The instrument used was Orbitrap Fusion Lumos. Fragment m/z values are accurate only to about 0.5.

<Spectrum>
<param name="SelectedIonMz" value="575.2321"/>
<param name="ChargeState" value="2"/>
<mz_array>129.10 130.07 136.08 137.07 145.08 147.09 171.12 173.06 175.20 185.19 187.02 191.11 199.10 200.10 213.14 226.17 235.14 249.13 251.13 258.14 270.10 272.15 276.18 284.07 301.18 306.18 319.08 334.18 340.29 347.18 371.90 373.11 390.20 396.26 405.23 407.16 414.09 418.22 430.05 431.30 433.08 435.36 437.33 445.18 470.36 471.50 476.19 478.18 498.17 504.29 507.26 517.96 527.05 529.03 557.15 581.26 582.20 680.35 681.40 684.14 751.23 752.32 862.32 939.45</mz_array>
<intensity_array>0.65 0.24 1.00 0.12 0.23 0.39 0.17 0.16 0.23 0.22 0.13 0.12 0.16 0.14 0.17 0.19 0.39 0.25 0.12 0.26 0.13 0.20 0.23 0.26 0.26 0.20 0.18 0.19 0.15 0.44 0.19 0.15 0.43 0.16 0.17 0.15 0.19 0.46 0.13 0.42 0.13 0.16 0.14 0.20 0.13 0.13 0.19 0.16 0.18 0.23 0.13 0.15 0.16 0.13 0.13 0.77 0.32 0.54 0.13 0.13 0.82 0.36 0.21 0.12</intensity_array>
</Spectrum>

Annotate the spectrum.
136.08  imm Y
751.23  y7
581.26  y5
129.10  y1-H2O
680.35  y6
418.22  y4
347.18  y3
147.09  y1
752.32  y7 M+1
582.20  y5 M+1
258.14  y2-H2O
301.18  b3-H3PO4
276.18  y2
173.06  b2-H3PO4
681.40  y6 M+1

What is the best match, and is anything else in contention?
CS[+79.9663]QAVYAAEK
ID confidence: 90%

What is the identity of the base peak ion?
The peak at m/z 136.08 is assigned to imm Y, which represents the immonium ion of tyrosine.